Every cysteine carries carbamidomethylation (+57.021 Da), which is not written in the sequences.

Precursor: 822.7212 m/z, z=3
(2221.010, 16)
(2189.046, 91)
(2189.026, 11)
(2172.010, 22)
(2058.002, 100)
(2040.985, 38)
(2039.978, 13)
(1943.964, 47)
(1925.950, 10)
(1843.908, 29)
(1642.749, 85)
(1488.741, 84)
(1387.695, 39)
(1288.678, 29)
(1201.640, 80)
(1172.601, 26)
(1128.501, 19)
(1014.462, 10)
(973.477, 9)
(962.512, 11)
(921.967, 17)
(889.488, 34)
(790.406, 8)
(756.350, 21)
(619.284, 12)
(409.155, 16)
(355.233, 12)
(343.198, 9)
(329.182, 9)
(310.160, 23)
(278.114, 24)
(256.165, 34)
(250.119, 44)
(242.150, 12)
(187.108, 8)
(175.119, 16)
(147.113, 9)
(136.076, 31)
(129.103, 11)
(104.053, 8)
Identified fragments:
104.053: M immonium
136.076: Y immonium
175.119: y1
187.108: internal-SV
250.119: a2
278.114: b2
409.155: b3
889.488: y8
921.967: y15^2+
1172.601: y11
1387.695: y13
1488.741: y14
1925.950: y16-H2O
1943.964: y16
2040.985: y17-NH3
2058.002: y17
2172.010: y18-NH3
2189.046: y18
Peptide candidates:
1. NYMNTK(bio)TTNPADSSVGRVER	40%
Neutral mass: 2465.142 Da

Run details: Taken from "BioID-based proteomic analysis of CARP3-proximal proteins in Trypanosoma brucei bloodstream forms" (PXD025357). The analysed material came from Trypanosoma brucei. Sample conditions: material: cells; time: bloodstream form. The protein sample was treated with trypsin for digestion. Instrument = Q Exactive. Charge deconvolution was applied to those fragments whose charge was readable.